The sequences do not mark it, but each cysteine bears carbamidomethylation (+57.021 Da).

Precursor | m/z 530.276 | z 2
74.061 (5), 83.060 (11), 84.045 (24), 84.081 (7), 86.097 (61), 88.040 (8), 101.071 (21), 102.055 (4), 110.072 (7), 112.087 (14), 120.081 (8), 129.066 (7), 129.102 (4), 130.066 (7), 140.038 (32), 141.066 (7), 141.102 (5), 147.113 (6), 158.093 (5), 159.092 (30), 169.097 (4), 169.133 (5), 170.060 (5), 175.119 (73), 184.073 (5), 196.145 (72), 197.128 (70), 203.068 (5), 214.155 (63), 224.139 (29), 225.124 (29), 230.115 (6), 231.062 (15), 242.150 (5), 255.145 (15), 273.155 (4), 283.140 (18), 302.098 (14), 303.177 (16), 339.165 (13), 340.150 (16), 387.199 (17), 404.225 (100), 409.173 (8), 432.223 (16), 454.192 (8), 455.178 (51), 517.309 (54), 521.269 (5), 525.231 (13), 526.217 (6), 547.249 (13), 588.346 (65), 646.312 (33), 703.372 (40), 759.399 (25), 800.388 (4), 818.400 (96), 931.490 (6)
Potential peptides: {"QLDDAITQR": "99%"}
Mods: none
Chemical formula: C43H74N14O17
Share of listed intensity explained: 67%
Cleavages seen: 8 of 8
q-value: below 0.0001
Measured neutral mass: 1058.537 Da
Stretches of unproven order: none
Ions assigned: 74.06 [T immonium], 84.05 [Q-NH3 immonium], 86.10 [L/I immonium], 88.04 [D immonium], 101.07 [a1], 112.09 [R-NH3 immonium], 158.09 [y1-NH3], 175.12 [y1], 203.07 [internal DD-CO], 214.16 [a2], 224.14 [b2-H2O], 225.12 [b2-NH3], 230.12 [internal TQ], 231.06 [internal DD], 242.15 [b2], 302.10 [internal DDA], 303.18 [y2], 339.17 [b3-H2O], 340.15 [b3-NH3], 387.20 [y3-NH3], 404.23 [y3], 454.19 [b4-H2O], 455.18 [b4-NH3], 517.31 [y4], 521.27 [parent-H2O²⁺], 525.23 [b5-H2O], 526.22 [b5-NH3], 588.35 [y5], 703.37 [y6], 800.39 [y7-H2O], 818.40 [y7], 931.49 [y8]
Probably mixed in: GGSVIVDAADR/2 at m/z 530.28, with 432.22 [y4], 547.25 [y5], 646.31 [y6], 759.40 [y7]

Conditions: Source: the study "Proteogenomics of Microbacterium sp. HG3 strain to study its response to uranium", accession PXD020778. Taxon: Microbacterium sp. Conditions of this sample: strain: HG3. Digestion was done with trypsin. The spectra were recorded on Q Exactive HF.